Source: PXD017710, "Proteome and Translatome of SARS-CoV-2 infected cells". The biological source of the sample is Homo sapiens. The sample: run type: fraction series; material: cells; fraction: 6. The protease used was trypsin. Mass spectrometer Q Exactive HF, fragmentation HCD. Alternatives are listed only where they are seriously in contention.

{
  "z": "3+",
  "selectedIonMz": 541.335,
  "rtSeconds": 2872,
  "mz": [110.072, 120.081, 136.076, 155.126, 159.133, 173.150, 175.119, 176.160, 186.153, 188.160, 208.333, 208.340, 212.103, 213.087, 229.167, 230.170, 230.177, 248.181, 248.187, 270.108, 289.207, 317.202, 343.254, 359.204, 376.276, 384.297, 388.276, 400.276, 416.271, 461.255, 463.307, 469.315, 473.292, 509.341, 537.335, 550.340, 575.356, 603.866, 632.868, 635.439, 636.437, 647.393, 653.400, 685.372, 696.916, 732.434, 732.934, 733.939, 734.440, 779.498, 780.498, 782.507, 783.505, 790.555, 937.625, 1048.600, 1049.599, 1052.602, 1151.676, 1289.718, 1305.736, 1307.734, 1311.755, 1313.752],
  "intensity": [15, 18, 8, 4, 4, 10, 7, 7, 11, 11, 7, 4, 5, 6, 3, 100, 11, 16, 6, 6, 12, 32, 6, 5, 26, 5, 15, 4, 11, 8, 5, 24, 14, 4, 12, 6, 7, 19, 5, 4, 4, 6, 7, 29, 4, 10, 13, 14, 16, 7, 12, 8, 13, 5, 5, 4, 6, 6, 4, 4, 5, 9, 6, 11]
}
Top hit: [TMT6plex]-SVGPDFGK[TMT6plex]K[TMT6plex] (almost certain)
Modified residues: a TMT 6/10/11-plex tag on the N-terminus, a TMT 6/10/11-plex tag on K8 and a TMT 6/10/11-plex tag on K9; Elemental formula: C66[13C]12H127N14[15N]3O19; Intensity explained: 48%; Bonds covered: 6 of 8; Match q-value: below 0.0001; Protein match: DNA-dependent protein kinase catalytic subunit (PRKDC, P78527); Residues: 2695-2703; Order taken from the database: P4-D5, G7-K8
Fragment matches: [(230.170, "intact tag"), (317.202, "b1"), (685.372, "b5"), (376.276, "y1"), (469.315, "y4^2+"), (603.866, "y7^2+"), (120.081, "immonium F"), (388.276, "a2"), (473.292, "b3"), (289.207, "a1"), (416.271, "b2"), (653.400, "y8^2+"), (575.356, "y6^2+"), (270.108, "GPD internal"), (937.625, "y4"), (790.555, "y3")]